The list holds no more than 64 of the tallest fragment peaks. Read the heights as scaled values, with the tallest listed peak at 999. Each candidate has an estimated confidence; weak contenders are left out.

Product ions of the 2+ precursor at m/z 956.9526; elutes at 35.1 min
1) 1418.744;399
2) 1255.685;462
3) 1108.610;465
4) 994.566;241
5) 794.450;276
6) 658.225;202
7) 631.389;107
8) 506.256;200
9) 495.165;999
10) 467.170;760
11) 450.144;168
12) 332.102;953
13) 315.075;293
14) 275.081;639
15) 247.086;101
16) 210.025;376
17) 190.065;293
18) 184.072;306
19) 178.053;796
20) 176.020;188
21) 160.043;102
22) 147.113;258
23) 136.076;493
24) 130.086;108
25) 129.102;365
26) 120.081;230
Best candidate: [Carbamidomethyl]-C[Carbamidomethyl]GGYYFNSIYRTNLK - leaning
Ion assignments: 120.08 is immonium F, 129.10 is y1-H2O, 130.09 is y1-NH3, 136.08 is immonium Y, 147.11 is y1, 190.07 is a1, 247.09 is a2, 275.08 is b2, 332.10 is b3, 467.17 is a4, 495.17 is b4, 631.39 is y5, 658.23 is b5, 794.45 is y6, 994.57 is y8, 1108.61 is y9, 1255.69 is y10, 1418.74 is y11

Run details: Species sampled: Macrostomum lignano. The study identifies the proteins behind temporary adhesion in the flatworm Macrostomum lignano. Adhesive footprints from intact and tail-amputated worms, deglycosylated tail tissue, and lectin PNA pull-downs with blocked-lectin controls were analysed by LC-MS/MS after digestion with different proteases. Recorded for this sample: strain: DV1; material: adhesive footprints. Peptides were produced with trypsin as the protease. The mass spectrometer used was Q Exactive, with HCD as the fragmentation method.